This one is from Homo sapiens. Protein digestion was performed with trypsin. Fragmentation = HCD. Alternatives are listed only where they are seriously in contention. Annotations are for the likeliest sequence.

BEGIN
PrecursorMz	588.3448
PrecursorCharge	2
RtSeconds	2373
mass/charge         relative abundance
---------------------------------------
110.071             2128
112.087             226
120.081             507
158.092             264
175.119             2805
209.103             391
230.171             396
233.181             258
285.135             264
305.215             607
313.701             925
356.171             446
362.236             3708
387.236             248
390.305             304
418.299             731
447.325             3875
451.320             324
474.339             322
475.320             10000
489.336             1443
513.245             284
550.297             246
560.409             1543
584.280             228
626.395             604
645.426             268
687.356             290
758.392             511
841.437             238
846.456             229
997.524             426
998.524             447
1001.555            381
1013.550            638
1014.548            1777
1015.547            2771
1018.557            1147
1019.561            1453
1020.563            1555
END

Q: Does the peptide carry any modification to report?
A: Yes. Present: a TMTpro tag on the N-terminus.

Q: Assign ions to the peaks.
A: y1+ 175.119, y4+ 550.297, y5+ 687.356, y6+ 758.392, b1+ 418.299, b2+ 489.336, b3+ 626.395, b4++ 387.236, y1-NH3+ 158.092, a1+ 390.305, int(AHF) 356.171, int(HFLD) 513.245, H immonium 110.071, R-NH3 immonium 112.087, F immonium 120.081, cleaved tag 305.215

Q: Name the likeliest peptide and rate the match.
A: [+304.2071]-IAHFLDR
P(correct): 99%

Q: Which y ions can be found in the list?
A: y1, y4, y5 and y6.

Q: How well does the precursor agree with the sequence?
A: The theoretical m/z is 588.3464, which gives an error of -2.8 ppm.

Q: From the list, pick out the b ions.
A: b1, b2, b3 and b4.

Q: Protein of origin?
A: Eukaryotic translation initiation factor 3 subunit E (EIF3E, P60228), residues 10 to 16.